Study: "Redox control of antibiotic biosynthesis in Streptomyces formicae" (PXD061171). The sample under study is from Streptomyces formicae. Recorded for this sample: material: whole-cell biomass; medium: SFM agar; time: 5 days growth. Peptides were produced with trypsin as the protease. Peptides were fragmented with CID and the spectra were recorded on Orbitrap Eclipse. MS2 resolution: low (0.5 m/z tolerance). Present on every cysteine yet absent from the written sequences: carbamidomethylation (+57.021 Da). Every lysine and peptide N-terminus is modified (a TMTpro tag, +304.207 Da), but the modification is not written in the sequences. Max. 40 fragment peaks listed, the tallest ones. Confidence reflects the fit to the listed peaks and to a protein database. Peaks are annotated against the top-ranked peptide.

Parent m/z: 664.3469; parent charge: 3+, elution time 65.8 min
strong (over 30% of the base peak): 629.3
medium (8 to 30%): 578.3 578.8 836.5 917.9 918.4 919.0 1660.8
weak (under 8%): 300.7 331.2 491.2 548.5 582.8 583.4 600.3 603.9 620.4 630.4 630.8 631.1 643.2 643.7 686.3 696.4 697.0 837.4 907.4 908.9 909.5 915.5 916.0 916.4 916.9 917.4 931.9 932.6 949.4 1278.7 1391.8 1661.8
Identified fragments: 331.2 [y2 +RR], 600.3 [y5 +PGD], 300.7 [y5(2+)], 578.3 [y10(2+)], 686.3 [y12(2+) +TD], 491.2 [b1 +W], 620.4 [b2 +E], 836.5 [b4 +TD], 949.4 [b5 +L], 582.8 [b7(2+) +NT], 1278.7 [b8 +N], 1391.8 [b9 +I], 1660.8 [b12 +PGD], 908.9 [b13(2+) +R], 630.8 [b8-H2O(2+)], 837.4 [b4+i], 1661.8 [b12+i]
Call: WETDLNTNIPGDRR
Assignment confidence: 0.99
Competing matches: none close
PTMs: only the fixed ones
Elemental formula: C79[13C]7H136N24[15N]2O28
Theoretical neutral mass: 1990.0193 Da
Precursor mass error: -0.2 ppm
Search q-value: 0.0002
Neutral mass: 1990.019 Da
Order taken from the database: T3-D4, N6-T7, P10-D12